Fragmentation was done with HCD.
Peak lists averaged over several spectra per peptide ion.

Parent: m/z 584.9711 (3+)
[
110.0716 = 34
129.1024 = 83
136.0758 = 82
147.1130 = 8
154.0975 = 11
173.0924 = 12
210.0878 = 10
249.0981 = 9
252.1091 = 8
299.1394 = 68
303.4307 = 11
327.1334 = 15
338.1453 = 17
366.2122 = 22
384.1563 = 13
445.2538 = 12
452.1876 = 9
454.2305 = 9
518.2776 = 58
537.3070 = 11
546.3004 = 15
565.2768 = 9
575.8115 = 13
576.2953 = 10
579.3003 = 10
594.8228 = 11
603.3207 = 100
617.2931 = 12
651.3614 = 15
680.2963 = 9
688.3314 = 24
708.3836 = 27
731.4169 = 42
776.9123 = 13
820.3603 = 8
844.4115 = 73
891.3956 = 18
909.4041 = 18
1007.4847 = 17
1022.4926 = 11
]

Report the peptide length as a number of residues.
18 amino acid residues.

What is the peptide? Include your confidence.
AEHNLDASAIKGTGVGGR
Chance of being right: 99%

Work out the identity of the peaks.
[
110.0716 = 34 [H immonium]
129.1024 = 83 [n/a]
136.0758 = 82 [n/a]
147.1130 = 8 [n/a]
154.0975 = 11 [n/a]
173.0924 = 12 [a2]
210.0878 = 10 [n/a]
249.0981 = 9 [n/a]
252.1091 = 8 [internal HN]
299.1394 = 68 [n/a]
303.4307 = 11 [n/a]
327.1334 = 15 [n/a]
338.1453 = 17 [b3]
366.2122 = 22 [y8^2]
384.1563 = 13 [n/a]
445.2538 = 12 [y5]
452.1876 = 9 [b4]
454.2305 = 9 [n/a]
518.2776 = 58 [y16^3]
537.3070 = 11 [y12^2]
546.3004 = 15 [y6]
565.2768 = 9 [b5]
575.8115 = 13 [n/a]
576.2953 = 10 [n/a]
579.3003 = 10 [precursor-NH3^3]
594.8228 = 11 [y13^2]
603.3207 = 100 [y7]
617.2931 = 12 [n/a]
651.3614 = 15 [y14^2]
680.2963 = 9 [b6]
688.3314 = 24 [n/a]
708.3836 = 27 [y15^2]
731.4169 = 42 [y8]
776.9123 = 13 [y16^2]
820.3603 = 8 [b8-H2O]
844.4115 = 73 [n/a]
891.3956 = 18 [b9-H2O]
909.4041 = 18 [b9]
1007.4847 = 17 [n/a]
1022.4926 = 11 [b10]
]